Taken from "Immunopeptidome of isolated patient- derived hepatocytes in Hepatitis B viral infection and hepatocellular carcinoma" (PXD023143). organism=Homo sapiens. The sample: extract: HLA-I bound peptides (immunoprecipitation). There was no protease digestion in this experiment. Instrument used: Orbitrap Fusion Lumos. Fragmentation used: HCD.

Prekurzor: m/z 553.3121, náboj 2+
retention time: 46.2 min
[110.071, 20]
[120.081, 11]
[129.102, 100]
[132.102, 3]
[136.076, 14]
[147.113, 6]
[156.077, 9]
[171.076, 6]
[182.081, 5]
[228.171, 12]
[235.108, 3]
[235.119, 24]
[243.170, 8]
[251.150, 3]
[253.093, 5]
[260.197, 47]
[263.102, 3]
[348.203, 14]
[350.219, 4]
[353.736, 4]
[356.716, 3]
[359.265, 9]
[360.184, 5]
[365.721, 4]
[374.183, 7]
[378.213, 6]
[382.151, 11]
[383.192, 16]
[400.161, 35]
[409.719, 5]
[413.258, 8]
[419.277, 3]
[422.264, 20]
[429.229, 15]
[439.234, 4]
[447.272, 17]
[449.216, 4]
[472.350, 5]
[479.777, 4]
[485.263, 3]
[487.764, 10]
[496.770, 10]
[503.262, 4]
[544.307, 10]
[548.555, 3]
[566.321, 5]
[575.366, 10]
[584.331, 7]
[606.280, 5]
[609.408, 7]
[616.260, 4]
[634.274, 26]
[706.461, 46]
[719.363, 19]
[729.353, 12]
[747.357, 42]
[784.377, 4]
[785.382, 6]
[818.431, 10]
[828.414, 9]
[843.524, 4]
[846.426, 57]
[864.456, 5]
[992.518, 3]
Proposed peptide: FDHPHIVKL (prob. 0.99)
Modified residues: none
Chemical formula: C53H80N14O12
Error: +1.5 ppm
Protein: Focal adhesion kinase 1 (PTK2, Q05397)
Location: 478-486
Neutral mass: 1104.610 Da
Stretches of unproven order: none
Peak labels: 132.102 -> y1 | 260.197 -> y2 | 359.265 -> y3 | 472.350 -> y4 | 609.408 -> y5 | 706.461 -> y6 | 353.736 -> y6++ | 843.524 -> y7 | 422.264 -> y7++ | 479.777 -> y8++ | 263.102 -> b2 | 400.161 -> b3 | 634.274 -> b5 | 747.357 -> b6 | 374.183 -> b6++ | 846.426 -> b7 | 487.764 -> b8++ | 243.170 -> y2-NH3 | 382.151 -> b3-H2O | 616.260 -> b5-H2O | 729.353 -> b6-H2O | 828.414 -> b7-H2O | 235.108 -> a2 | 606.280 -> a5 | 719.363 -> a6 | 818.431 -> a7 | 544.307 -> p-H2O++ | 228.171 -> int VK | 235.119 -> int HP | 251.150 -> int HI | 253.093 -> int DH | 348.203 -> int PHI | 350.219 -> int HIV | 447.272 -> int PHIV | 485.263 -> int HPHI | 575.366 -> int PHIVK | 110.071 -> immonium H | 120.081 -> immonium F